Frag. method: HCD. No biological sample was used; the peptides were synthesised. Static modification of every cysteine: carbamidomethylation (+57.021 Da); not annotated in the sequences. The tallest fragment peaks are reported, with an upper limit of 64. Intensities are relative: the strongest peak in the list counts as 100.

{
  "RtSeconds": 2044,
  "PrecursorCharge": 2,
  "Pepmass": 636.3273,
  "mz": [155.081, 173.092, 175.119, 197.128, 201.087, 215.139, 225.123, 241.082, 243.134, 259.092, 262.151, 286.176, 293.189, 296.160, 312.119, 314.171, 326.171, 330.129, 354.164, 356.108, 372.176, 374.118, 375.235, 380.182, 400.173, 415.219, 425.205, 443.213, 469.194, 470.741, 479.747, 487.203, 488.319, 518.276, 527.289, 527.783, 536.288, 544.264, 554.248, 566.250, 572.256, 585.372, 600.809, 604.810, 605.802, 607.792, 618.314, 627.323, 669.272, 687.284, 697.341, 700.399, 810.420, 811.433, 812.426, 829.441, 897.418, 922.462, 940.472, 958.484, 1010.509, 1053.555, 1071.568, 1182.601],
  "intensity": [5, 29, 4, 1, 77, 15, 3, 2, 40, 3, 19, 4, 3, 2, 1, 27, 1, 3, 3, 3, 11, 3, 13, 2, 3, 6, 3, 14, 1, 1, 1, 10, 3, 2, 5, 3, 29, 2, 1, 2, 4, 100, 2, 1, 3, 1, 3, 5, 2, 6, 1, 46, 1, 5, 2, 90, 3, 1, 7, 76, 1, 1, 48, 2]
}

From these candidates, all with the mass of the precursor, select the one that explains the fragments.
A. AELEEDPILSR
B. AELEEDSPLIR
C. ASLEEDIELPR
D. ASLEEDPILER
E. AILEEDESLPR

AELEEDPILSR, candidate A. Matched b and y ions stand at 20 for A, 16 for B, 2 for C, 2 for D and 3 for E.

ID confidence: 99%
Assigned peaks: 175.119: y1+, 262.151: y2+, 375.235: y3+, 488.319: y4+, 585.372: y5+, 293.189: y5++, 700.399: y6+, 829.441: y7+, 958.484: y8+, 479.747: y8++, 1071.568: y9+, 536.288: y9++, 600.809: y10++, 201.087: b2+, 314.171: b3+, 443.213: b4+, 572.256: b5+, 687.284: b6+, 897.418: b8+, 1010.509: b9+, 811.433: y7-H2O+, 940.472: y8-H2O+, 470.741: y8-H2O++, 1053.555: y9-H2O+, 1182.601: y10-H2O+, 296.160: b3-H2O+, 425.205: b4-H2O+, 554.248: b5-H2O+, 669.272: b6-H2O+, 173.092: a2+, 286.176: a3+, 415.219: a4+, 544.264: a5+, 627.323: prec-H2O++, 215.139: EL-CO internal, 225.123: EL-H2O internal, 241.082: EE-H2O internal, 243.134: EL internal, 259.092: EE internal, 326.171: DPI internal, 354.164: ELE-H2O internal, 356.108: EED-H2O internal, 372.176: ELE internal, 374.118: EED internal, 487.203: LEED internal